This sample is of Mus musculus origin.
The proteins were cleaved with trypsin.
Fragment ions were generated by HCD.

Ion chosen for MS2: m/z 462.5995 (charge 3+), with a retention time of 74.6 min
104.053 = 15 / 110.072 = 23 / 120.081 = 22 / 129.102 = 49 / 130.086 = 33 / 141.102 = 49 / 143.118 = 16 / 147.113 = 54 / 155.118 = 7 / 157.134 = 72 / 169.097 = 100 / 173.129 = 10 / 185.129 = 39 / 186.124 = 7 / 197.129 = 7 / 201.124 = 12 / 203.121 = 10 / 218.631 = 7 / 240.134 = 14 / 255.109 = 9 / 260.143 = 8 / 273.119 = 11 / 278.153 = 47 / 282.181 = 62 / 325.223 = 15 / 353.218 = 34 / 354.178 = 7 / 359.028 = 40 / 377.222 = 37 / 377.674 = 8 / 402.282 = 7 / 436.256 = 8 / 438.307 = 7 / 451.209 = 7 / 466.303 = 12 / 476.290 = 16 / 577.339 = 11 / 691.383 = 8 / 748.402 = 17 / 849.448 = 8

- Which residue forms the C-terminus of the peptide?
  K = lysine.

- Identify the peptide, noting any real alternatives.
  LAPALATGNTVVMK 99%

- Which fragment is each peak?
  104.053 is imm. M, 129.102 is y1-H2O, 130.086 is y1-NH3, 141.102 is internal-AP-CO, 147.113 is y1, 157.134 is a2, 169.097 is internal-AP, 173.129 is internal-TV-CO, 185.129 is b2, 201.124 is internal-TV, 240.134 is internal-APA, 255.109 is internal-TGN-H2O, 260.143 is y2-H2O, 273.119 is internal-TGN, 278.153 is y2, 282.181 is b3, 325.223 is a4, 353.218 is b4, 377.222 is y3, 438.307 is a5, 466.303 is b5, 476.290 is y4, 577.339 is y5, 691.383 is y6, 748.402 is y7, 849.448 is y8

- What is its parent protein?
  Aldehyde dehydrogenase X, mitochondrial (Aldh1b1, Q9CZS1), residues 198 to 211.

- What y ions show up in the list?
  y1, y2, y3, y4, y5, y6, y7 and y8.

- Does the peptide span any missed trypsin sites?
  Missed cleavages: none.

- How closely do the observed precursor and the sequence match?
  Theory gives m/z 462.5989; the error is then +1.3 ppm.